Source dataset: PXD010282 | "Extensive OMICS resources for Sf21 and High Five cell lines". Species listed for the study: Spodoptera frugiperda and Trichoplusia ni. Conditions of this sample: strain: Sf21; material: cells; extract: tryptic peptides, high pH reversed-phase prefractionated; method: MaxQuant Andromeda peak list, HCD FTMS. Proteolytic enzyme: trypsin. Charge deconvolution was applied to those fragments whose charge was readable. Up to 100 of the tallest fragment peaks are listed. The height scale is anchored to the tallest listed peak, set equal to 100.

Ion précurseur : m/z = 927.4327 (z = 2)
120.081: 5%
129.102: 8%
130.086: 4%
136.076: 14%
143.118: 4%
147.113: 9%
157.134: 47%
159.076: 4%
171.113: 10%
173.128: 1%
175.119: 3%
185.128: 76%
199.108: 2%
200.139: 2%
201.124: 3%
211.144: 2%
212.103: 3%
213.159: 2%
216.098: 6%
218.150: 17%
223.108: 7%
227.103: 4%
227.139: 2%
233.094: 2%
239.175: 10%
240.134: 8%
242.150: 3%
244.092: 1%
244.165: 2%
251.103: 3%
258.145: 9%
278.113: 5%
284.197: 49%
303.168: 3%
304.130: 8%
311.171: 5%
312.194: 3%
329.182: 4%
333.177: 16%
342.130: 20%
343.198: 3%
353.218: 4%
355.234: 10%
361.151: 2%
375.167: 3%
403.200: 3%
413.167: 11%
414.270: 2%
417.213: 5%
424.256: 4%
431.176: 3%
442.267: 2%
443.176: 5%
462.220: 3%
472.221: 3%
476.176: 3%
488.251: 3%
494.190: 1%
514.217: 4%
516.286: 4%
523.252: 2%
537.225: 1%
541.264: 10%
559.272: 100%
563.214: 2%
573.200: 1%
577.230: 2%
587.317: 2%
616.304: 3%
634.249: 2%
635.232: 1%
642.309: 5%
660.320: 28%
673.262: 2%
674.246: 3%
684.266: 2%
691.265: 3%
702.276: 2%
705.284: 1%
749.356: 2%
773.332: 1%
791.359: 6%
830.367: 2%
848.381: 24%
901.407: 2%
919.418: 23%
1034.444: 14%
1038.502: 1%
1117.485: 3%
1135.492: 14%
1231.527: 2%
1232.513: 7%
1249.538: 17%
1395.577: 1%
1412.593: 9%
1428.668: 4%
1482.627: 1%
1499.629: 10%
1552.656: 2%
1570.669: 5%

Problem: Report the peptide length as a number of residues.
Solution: Its length is 18 residues.

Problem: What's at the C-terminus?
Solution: Lysine, symbol K.

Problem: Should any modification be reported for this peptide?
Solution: Modifications to report: none.

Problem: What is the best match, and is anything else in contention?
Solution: AIVASYNTDAGMTPEDAK
Assignment confidence: 99%
Other contenders: none close

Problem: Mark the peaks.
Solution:
129.10 → y1-H2O+
130.09 → y1-NH3+
136.08 → Y immonium
143.12 → internal-VA-CO
147.11 → y1+
157.13 → a2+
159.08 → internal-AS
171.11 → internal-VA
185.13 → b2+
199.11 → internal-TP
200.14 → y2-H2O+
201.12 → y2-NH3+
213.16 → internal-IV
216.10 → internal-NT
218.15 → y2+
223.11 → internal-SY-CO
227.10 → internal-PE
233.09 → internal-MT
240.13 → internal-VAS-H2O
244.09 → internal-DAG
251.10 → internal-SY
258.15 → internal-VAS
278.11 → internal-YN
284.20 → b3+
333.18 → y3+
342.13 → internal-PED
355.23 → b4+
361.15 → internal-AGMT
413.17 → internal-PEDA
414.27 → a5+
424.26 → b5-H2O+
442.27 → b5+
443.18 → internal-TPED
462.22 → y4+
494.19 → internal-YNTD
541.26 → y5-H2O+
559.27 → y5+
587.32 → b6-H2O+
642.31 → y6-H2O+
660.32 → y6+
791.36 → y7+
830.37 → y8-H2O+
848.38 → y8+
901.41 → y9-H2O+
919.42 → y9+
1034.44 → y10+
1117.49 → y11-H2O+
1135.49 → y11+
1231.53 → y12-H2O+
1232.51 → y12-NH3+
1249.54 → y12+
1395.58 → y13-NH3+
1412.59 → y13+
1499.63 → y14+
1552.66 → y15-H2O+
1570.67 → y15+

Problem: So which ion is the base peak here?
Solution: Peak m/z 559.272 -> y5+: the last 5 residues (PEDAK), charge 1+.

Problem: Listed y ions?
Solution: y1, y2, y3, y4, y5, y6, y7, y8, y9, y10, y11, y12, y13, y14 and y15.

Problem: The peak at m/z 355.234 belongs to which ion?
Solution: m/z 355.234 is labelled b4+, which refers to the first 4 residues (AIVA), charge 1+.

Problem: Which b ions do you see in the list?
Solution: b2, b3, b4 and b5.